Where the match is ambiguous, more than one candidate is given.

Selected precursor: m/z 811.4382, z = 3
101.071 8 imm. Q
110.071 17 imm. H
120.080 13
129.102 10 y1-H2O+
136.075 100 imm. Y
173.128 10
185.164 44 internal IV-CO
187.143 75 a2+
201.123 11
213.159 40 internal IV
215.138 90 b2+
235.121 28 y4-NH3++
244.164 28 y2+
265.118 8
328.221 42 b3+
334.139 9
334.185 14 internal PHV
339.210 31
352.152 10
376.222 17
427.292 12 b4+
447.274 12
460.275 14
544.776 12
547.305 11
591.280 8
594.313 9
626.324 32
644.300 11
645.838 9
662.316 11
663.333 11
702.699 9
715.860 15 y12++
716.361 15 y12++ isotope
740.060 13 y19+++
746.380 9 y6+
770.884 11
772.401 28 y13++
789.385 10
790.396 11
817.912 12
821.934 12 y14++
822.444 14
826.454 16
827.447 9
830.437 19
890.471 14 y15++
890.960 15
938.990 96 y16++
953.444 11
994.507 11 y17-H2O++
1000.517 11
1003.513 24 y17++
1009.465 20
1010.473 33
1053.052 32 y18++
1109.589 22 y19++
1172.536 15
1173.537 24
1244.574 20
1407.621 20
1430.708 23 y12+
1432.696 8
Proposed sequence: TLIVEPHVIPNRGPYPYNQPK
Certainty: near certain, 99%
Could also be: nothing close
PTMs: none | Elemental formula: C113H174N30O30 | Monoisotopic mass: 2431.3012 Da | Bond coverage: 10 of 20 | Organism: Homo sapiens | Neutral mass: 2431.293 Da | Residues the ladder does not order: T1-L2, P10-Y15, P16-Q19, P20-K21

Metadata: The sample under study is from Homo sapiens. Sample details: material: cultured cells; method: SILAC triplex (light, medium, heavy), Q Exactive HCD DDA; mixed cell types: embryonic stem cells, embryonic stem cell-derived MSC, bone marrow-derived MSC; extract: chromatin-bound protein fraction; fraction: 11. The proteins underwent trypsin digestion. Fragmented by HCD.